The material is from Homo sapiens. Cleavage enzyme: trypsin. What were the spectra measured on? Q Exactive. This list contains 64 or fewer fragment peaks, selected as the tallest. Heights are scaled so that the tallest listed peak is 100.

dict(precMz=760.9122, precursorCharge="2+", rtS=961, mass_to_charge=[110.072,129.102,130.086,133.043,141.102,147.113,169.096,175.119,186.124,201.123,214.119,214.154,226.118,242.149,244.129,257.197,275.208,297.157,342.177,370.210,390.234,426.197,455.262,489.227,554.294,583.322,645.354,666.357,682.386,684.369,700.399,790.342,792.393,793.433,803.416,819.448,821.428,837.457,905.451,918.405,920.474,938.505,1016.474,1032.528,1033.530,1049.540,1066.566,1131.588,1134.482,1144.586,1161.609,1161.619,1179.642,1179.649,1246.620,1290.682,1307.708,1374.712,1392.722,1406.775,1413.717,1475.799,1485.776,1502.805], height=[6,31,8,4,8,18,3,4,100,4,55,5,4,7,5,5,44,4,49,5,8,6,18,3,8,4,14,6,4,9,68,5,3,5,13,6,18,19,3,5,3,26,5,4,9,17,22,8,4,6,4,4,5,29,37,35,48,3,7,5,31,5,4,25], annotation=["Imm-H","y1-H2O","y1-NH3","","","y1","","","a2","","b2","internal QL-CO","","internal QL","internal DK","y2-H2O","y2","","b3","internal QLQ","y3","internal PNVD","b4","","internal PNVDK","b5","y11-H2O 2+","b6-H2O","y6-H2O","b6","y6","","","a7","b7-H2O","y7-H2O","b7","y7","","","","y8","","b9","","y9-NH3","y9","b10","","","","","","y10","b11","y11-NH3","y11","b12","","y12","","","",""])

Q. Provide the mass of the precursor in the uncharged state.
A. Evaluating 2 × (m/z − 1.00728) gives 1519.810 Da.

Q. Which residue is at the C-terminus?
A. It is lysine (K).

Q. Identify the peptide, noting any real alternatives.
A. [+57.0215]-GVQLQTHPNVDKK 85%

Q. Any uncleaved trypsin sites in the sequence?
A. 1 found, after K12.

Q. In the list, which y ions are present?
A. y1, y2, y3, y6, y7, y8, y9, y10, y11 and y12.